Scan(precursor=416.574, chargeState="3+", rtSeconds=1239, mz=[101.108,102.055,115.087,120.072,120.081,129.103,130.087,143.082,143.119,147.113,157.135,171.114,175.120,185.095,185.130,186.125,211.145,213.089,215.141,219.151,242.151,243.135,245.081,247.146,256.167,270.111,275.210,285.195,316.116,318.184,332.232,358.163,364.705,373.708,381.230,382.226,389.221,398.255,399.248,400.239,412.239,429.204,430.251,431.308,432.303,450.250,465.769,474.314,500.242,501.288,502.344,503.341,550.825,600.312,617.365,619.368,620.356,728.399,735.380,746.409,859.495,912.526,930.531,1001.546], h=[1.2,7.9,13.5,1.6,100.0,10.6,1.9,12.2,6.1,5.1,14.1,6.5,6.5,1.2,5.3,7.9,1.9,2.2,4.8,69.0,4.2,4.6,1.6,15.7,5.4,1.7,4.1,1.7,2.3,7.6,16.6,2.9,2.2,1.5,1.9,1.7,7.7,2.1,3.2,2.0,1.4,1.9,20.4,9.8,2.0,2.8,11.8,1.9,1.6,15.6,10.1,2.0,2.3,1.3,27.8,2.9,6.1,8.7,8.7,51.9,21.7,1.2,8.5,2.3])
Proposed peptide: FVAAIEDAVGKK
Est. probability: 0.99
PTMs: none; Formula: C57H94N14O17; Calculated mass: 1246.6921 Da; Backbone bonds with an ion: 9 of 11; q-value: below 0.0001; Neutral mass: 1246.700 Da
What each peak is: [(101.108, "K immonium"), (102.055, "E immonium"), (115.087, "AA-28 internal"), (120.081, "F immonium"), (129.103, "y_1-18"), (130.087, "y_1-17"), (143.082, "AA internal"), (143.119, "VA-28 internal"), (147.113, "y_1"), (157.135, "AI-28 internal"), (171.114, "VA internal"), (185.130, "AI internal"), (186.125, "GK internal"), (215.141, "IE-28 internal"), (219.151, "a_2"), (242.151, "VAA internal"), (243.135, "IE internal"), (245.081, "ED internal"), (247.146, "b_2"), (256.167, "AAI internal"), (275.210, "y_2"), (285.195, "VGK internal"), (316.116, "EDA internal"), (318.184, "b_3"), (332.232, "y_3"), (358.163, "IED internal"), (364.705, "y_7-18^2"), (373.708, "y_7^2"), (389.221, "b_4"), (429.204, "AIED internal"), (430.251, "y_8^2"), (465.769, "y_9^2"), (501.288, "y_10^2"), (550.825, "y_11^2"), (617.365, "y_6"), (728.399, "y_7-18"), (746.409, "y_7"), (859.495, "y_8"), (912.526, "y_9-18"), (930.531, "y_9")]

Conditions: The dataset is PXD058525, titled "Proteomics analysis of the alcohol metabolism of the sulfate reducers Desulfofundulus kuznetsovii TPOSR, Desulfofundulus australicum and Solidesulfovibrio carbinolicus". Experimental condition: material: cells; genotype: wild type; treatment: electron donor: ethanol; dose: 20 mM; medium: sulfate basal medium with cobalt and vitamin B12; time: mid-exponential phase. The proteins had been digested by trypsin. Instrument: Orbitrap Exploris 480 (fragmentation by HCD).